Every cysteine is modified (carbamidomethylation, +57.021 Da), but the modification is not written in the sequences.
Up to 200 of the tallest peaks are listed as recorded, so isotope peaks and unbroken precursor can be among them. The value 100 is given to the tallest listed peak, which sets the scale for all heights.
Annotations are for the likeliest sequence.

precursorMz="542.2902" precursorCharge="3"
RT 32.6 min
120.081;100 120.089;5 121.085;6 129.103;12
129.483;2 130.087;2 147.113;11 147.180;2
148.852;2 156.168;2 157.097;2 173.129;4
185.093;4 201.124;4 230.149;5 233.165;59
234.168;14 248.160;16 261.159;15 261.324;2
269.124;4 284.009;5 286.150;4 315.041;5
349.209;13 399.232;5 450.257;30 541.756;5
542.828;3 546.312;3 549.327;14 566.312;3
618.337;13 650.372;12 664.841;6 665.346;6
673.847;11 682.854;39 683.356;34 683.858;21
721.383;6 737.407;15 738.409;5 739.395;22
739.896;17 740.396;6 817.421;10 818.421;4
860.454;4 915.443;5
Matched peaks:
120.081	imm(F)
121.085	imm(F) iso1
129.103	y1-18
130.087	y1-17
147.113	y1
157.097	internal-PS-28
173.129	internal-TV-28
185.093	internal-PS
201.124	internal-TV
230.149	y2-18
233.165	a2
234.168	a2 iso1
248.160	y2
261.159	b2
286.150	internal-ER
349.209	y3
450.257	y4
546.312	b4
549.327	y5
618.337	y12^2
650.372	y6
673.847	y13-18^2
682.854	y13^2
683.356	y13^2 iso1
683.858	y13^2 iso2
737.407	y7
738.409	y7 iso1
739.395	y14^2
739.896	y14^2 iso1
740.396	y14^2 iso2
817.421	b7
818.421	b7 iso1
What it could be:
- FLERPSSASTVTTTK: confident, 99%
Mods: none; Intensity explained: 88%; Bonds covered: 12 of 14; Organism: Homo sapiens; Order not shown by the fragments: P5-S7

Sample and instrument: Organism(s): Homo sapiens. Note that fragmentation was by HCD.